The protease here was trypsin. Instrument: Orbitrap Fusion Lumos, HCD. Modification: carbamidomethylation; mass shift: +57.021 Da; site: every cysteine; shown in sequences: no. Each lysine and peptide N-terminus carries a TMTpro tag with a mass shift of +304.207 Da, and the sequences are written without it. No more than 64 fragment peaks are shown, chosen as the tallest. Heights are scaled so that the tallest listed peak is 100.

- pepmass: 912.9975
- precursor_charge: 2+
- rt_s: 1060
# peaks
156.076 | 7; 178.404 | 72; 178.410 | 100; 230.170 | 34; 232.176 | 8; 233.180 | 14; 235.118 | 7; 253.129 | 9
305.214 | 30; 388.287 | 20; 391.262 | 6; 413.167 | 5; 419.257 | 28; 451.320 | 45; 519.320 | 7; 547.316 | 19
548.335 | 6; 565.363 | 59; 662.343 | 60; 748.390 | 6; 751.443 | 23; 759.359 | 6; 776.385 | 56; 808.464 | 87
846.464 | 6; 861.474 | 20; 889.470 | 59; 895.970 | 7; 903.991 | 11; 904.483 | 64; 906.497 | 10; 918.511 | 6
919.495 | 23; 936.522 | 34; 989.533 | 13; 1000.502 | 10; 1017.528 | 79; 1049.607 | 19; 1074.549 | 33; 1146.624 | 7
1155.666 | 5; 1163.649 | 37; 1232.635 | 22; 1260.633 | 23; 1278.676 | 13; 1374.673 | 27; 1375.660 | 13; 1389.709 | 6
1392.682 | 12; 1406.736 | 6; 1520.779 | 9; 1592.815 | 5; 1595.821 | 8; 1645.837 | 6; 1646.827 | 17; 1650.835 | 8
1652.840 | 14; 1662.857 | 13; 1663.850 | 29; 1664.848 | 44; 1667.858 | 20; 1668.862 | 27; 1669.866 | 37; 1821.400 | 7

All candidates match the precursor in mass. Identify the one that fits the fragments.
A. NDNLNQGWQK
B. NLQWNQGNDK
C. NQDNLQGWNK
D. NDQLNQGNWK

(C)

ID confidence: confident
Peak labels: 305.214 tag ion, 391.262 a1, 419.257 b1, 451.320 y1, 519.320 a2, 547.316 b2, 548.335 y2-NH3, 565.363 y2, 662.343 b3, 748.390 a4, 751.443 y3, 759.359 b4-NH3, 776.385 b4, 808.464 y4, 861.474 a5, 889.470 b5, 903.991 precursor-H2O++, 904.483 precursor-NH3++, 919.495 y5-NH3, 936.522 y5, 989.533 a6, 1000.502 b6-NH3, 1017.528 b6, 1049.607 y6, 1074.549 b7, 1146.624 y7-NH3, 1163.649 y7, 1232.635 a8, 1260.633 b8, 1278.676 y8, 1374.673 b9, 1389.709 y9-NH3, 1406.736 y9